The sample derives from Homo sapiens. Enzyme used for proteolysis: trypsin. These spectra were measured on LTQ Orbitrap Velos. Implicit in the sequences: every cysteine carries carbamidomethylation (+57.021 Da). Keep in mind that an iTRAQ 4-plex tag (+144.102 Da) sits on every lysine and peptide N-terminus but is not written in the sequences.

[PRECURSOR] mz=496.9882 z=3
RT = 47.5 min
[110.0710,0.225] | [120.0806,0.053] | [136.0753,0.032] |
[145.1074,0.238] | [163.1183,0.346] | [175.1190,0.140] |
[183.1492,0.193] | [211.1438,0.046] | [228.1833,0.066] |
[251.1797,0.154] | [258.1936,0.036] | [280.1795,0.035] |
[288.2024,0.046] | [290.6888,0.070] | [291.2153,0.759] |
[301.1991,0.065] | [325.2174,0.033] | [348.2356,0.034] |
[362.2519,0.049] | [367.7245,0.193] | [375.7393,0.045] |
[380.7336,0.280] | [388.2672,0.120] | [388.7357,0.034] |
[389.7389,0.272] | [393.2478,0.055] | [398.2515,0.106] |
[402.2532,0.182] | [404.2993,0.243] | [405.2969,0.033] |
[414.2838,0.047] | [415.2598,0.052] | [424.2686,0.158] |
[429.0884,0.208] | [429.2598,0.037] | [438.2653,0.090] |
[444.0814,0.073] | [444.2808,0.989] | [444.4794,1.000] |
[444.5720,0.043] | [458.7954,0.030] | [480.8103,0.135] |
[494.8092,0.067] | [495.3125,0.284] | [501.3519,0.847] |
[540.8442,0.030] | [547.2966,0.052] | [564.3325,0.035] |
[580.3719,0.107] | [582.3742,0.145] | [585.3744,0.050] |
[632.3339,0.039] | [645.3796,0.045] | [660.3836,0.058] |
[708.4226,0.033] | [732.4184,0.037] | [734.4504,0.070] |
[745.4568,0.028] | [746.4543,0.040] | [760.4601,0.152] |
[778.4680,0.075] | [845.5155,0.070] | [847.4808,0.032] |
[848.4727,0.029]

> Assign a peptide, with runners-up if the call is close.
{"YKPTPIPIK": "99%"}

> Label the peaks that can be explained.
136.0753 is Y immonium; 145.1074 is tag ion; 251.1797 is y3^2; 280.1795 is a1; 290.6888 is b2^2; 291.2153 is y1; 380.7336 is b4-H2O^2; 389.7389 is b4^2; 404.2993 is y2; 405.2969 is y2 M+1; 429.2598 is b5-H2O^2; 438.2653 is b5^2; 494.8092 is b6^2; 501.3519 is y3; 580.3719 is b2; 760.4601 is b4-H2O; 778.4680 is b4

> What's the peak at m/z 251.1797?
What appears at m/z 251.1797 is y3^2, namely the last 3 residues (PIK), charge 2+.

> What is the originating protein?
Desmoglein-2 (DSG2, Q14126), residues 368 to 376.

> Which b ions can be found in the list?
b2, b4, b5 and b6.